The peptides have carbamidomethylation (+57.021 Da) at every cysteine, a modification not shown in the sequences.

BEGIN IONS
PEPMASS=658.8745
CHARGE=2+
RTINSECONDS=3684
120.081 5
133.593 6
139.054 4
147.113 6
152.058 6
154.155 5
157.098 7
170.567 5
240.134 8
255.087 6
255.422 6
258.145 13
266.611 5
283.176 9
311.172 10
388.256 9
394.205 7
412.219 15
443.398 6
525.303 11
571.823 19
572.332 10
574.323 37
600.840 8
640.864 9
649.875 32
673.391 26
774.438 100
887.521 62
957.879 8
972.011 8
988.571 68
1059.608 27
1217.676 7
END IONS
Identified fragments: y7 = 774.438; y9 = 988.571; y8 = 887.521; y5 = 574.323; p-H2O^2+ = 649.875; y10 = 1059.608; y6 = 673.391; y11-H2O^2+ = 571.823; b5-H2O = 412.219; b3 = 258.145; b6-H2O = 525.303; b4-H2O = 311.172; y3 = 388.256; b3-H2O = 240.134; y12 = 1217.676; b2 = 157.098; y1 = 147.113
What it could be:
* VGTATLTVGEQLK, high, 99%
PTMs: none; Error: -0.2 ppm; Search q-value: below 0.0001; Protein match: D-alanyl-D-alanine carboxypeptidase (FEAC_08450, A0A0D8FWD0); Position in protein: 387-399; Organism: Ferrimicrobium acidiphilum; Neutral mass: 1315.734 Da

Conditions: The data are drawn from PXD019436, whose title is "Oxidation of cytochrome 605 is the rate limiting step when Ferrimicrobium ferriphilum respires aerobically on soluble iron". Source species: Ferrimicrobium acidiphilum DSM 19497. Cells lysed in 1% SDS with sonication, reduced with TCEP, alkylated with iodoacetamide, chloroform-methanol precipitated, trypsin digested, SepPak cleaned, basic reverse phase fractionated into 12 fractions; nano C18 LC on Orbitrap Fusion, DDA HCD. Conditions of this sample: strain: DSM 19497; material: cells. Digestion was done with trypsin. Instrument and fragmentation method: Orbitrap Fusion, HCD.